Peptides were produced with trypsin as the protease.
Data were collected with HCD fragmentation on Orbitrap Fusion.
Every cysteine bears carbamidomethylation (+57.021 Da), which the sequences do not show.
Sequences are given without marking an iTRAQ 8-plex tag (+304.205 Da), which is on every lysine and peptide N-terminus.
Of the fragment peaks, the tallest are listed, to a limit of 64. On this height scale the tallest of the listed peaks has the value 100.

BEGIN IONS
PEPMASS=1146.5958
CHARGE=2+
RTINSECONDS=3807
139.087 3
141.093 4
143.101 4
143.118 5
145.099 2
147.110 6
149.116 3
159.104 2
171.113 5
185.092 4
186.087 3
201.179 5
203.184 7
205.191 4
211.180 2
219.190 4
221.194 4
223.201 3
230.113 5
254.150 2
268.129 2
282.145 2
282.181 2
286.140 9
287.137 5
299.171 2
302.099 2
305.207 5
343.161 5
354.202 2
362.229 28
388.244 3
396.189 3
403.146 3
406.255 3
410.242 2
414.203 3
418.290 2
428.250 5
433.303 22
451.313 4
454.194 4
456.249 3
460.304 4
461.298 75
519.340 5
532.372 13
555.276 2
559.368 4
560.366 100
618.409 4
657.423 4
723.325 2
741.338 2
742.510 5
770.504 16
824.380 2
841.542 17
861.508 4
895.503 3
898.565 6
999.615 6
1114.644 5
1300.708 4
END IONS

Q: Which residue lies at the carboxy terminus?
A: S = serine.

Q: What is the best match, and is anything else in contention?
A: GVVPLAGTDGETTTQGLDGLS
Estimated confidence: 0.99

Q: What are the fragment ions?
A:
ion	m/z
int GL-CO	143.12
int GL	171.11
int QG	186.09
int TQ	230.11
int PLA	282.18
int GLD	286.14
int TQG	287.14
int QGL	299.17
int DGE	302.10
int GLDG	343.16
b1	362.23
int TDGE	403.15
a2	433.30
b2	461.30
a3	532.37
int PLAGTD	555.28
b3	560.37
b4	657.42
a5	742.51
b5	770.50
b6	841.54
b7	898.57
b8	999.62
b9	1114.64
b11	1300.71

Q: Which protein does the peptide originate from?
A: Fructose-bisphosphate aldolase (ALDOC, A0A4X1TPV9), residues 182 to 202 (shared; other genes: 3).

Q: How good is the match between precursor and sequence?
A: The theoretical value, m/z 1146.5972, yields a relative error of -1.3 ppm.

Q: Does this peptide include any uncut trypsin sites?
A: Zero.